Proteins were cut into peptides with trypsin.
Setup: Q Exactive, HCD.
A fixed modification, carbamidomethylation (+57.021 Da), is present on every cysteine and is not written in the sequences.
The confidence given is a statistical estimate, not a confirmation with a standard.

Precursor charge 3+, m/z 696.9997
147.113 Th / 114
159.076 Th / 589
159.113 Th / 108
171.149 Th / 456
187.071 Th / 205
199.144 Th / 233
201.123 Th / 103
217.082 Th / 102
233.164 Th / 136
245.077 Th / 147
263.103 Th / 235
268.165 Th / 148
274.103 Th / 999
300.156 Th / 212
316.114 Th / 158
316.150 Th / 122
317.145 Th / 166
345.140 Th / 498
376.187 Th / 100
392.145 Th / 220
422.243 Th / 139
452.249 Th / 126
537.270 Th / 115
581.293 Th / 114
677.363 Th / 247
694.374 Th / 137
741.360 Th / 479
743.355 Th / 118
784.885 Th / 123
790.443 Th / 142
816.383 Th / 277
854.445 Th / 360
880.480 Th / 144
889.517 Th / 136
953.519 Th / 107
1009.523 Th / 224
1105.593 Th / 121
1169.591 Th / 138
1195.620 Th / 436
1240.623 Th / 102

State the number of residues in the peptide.
Number of residues: 19.

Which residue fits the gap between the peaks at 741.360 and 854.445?
Subtraction gives 113.085, which matches the residue mass of leucine or isoleucine (L/I) (113.084).

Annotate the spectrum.
147.11 -> y1 | 159.08 -> b2 | 187.07 -> int(AD) | 217.08 -> int(SE) | 245.08 -> int(DE) | 263.10 -> int(FD) | 274.10 -> b3 | 300.16 -> int(DAI) | 316.11 -> int(DEA) | 316.15 -> int(SEV) | 317.15 -> a4 | 345.14 -> b4 | 376.19 -> int(IFD) | 392.15 -> int(FDE) | 422.24 -> y3 | 537.27 -> y4 | 677.36 -> y6-CH4SO | 741.36 -> y6 | 790.44 -> y7-CH4SO | 816.38 -> y14^2 | 854.45 -> y7 | 889.52 -> y8-CH4SO | 953.52 -> y8 | 1105.59 -> y10-CH4SO | 1169.59 -> y10 | 1240.62 -> y11

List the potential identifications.
SADAIFDEASEVLGFDM[+15.9949]KK
ID confidence: high

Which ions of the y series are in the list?
y1, y3, y4, y6, y7, y8, y10, y11 and y14.

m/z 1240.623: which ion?
m/z 1240.623 is assigned as y11, that is, the last 11 residues (ASEVLGFDMKK), charge 1+.